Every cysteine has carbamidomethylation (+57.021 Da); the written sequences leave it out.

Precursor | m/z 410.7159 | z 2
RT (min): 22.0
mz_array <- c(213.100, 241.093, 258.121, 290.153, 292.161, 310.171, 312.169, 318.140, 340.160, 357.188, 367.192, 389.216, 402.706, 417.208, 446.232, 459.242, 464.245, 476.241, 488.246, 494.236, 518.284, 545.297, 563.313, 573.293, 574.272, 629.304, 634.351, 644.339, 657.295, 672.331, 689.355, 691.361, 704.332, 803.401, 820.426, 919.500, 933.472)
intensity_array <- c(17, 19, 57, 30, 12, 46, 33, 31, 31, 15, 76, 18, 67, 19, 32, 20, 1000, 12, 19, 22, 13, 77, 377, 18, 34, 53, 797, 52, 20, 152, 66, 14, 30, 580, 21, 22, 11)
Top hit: WAVPGYK - confident
Share of listed intensity explained: 63% | Bonds covered: 5 of 6 | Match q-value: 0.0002
Interpreted peaks:
464.245	y4
634.351	y6
563.313	y5
367.192	y3
258.121	b2
310.171	y2
446.232	y4-H2O
318.140	int. PGY
820.426	precursor
417.208	int. VPGY
357.188	b3
292.161	y2-H2O

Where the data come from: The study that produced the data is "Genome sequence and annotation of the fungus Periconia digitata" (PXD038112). Sample source (organism): Periconia digitata. The sample: strain: Y3 (CNCM I-4278); material: mycelium. The digestion used trypsin. Measured on timsTOF Pro.